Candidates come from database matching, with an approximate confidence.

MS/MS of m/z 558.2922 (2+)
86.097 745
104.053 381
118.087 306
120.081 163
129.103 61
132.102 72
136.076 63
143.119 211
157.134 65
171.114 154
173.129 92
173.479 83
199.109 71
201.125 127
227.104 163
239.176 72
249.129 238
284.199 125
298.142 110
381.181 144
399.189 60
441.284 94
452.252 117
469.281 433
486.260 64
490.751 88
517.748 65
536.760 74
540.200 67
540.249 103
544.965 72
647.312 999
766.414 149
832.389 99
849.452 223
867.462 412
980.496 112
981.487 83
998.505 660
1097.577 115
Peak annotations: 118.087 y(1) +V, 249.129 y(2) +M, 647.312 y(6), 832.389 y(8) +GQ, 171.114 b(2) +GL, 284.199 b(3) +L, 469.281 b(5) +GQ, 766.414 b(8) +PEA, 867.462 b(9) +T, 998.505 b(10) +M, 452.252 b(5)-NH3, 849.452 b(9)-H2O, 980.496 b(10)-H2O, 981.487 b(10)-NH3, 143.119 a(2), 441.284 a(5), 199.109 internal PE-CO, 227.104 internal PE, 298.142 internal PEA, 399.189 internal PEAT, 86.097 L/I immonium, 104.053 M immonium
Putative peptide: GLLGQPEATMV
Probability: 99%
Calculated monoisotopic mass: 1114.5692 Da
Error: +0.5 ppm
Explained intensity: 79%
Bond coverage: 6 of 10
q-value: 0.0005
From protein: Protein SON (SON, P18583)
Residues: 535-545
Protein's organism: Homo sapiens
Precursor neutral mass: 1114.570 Da
Stretches of unproven order: G1-L2, G4-Q5, P6-A8

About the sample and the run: Species of origin: Homo sapiens. HLA-I complexes from SK-N-MC/HLA-A*02:01 cells were immunoprecipitated (bb7.2 then w6/32) and acid-eluted. Peptides were fractionated on monolithic C18 RP-HPLC into pools, then analysed label-free on an Orbitrap Fusion. Conditions of this sample: run type: fraction series; strain: SK-N-MC expressing HLA-A*02:01; material: cells; health: Ewing sarcoma; treatment: untreated; extract: HLA class I peptides (bb7.2 immunoprecipitation); fraction: 3. Peptides analyzed as is, no protease digest. MS instrument: Orbitrap Fusion.